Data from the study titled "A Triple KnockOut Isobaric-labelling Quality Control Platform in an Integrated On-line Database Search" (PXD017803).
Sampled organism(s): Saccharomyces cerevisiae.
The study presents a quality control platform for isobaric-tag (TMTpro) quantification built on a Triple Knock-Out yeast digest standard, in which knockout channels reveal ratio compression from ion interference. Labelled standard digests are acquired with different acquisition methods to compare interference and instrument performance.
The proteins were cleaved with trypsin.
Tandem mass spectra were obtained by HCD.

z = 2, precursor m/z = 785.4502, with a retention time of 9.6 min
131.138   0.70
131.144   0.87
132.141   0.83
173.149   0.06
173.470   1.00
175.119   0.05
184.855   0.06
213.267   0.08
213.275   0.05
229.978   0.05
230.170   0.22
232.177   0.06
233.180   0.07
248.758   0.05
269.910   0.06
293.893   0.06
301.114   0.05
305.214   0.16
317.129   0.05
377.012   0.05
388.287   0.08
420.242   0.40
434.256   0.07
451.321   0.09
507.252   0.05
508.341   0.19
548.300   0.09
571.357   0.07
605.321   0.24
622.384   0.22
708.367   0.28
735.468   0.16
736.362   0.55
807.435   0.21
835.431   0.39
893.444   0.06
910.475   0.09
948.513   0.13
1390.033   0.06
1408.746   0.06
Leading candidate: [+304.2054]-DQGMVINGK[+304.2054]
How sure: almost certain
Modifications: an iTRAQ 8-plex tag on the N-terminus and an iTRAQ 8-plex tag on K9
Calculated mass: 1568.8806 Da
Precursor error: +3.3 ppm
Bonds covered: 8 of 8
From protein: Protein transport protein SEC61 (SEC61, P32915)
Residues: 397-405
Species: Saccharomyces cerevisiae
Peak identities:
131.138   0.70 none
131.144   0.87 none
132.141   0.83 none
173.149   0.06 none
173.470   1.00 none
175.119   0.05 none
184.855   0.06 none
213.267   0.08 none
213.275   0.05 none
229.978   0.05 none
230.170   0.22 none
232.177   0.06 none
233.180   0.07 none
248.758   0.05 none
269.910   0.06 none
293.893   0.06 none
301.114   0.05 none
305.214   0.16 intact tag
317.129   0.05 QGM internal
377.012   0.05 none
388.287   0.08 none
420.242   0.40 b1+
434.256   0.07 none
451.321   0.09 y1+
507.252   0.05 none
508.341   0.19 y2+
548.300   0.09 b2+
571.357   0.07 none
605.321   0.24 b3+
622.384   0.22 y3+
708.367   0.28 a4+
735.468   0.16 y4+
736.362   0.55 b4+
807.435   0.21 a5+
835.431   0.39 b5+
893.444   0.06 none
910.475   0.09 none
948.513   0.13 b6+
1390.033   0.06 none
1408.746   0.06 none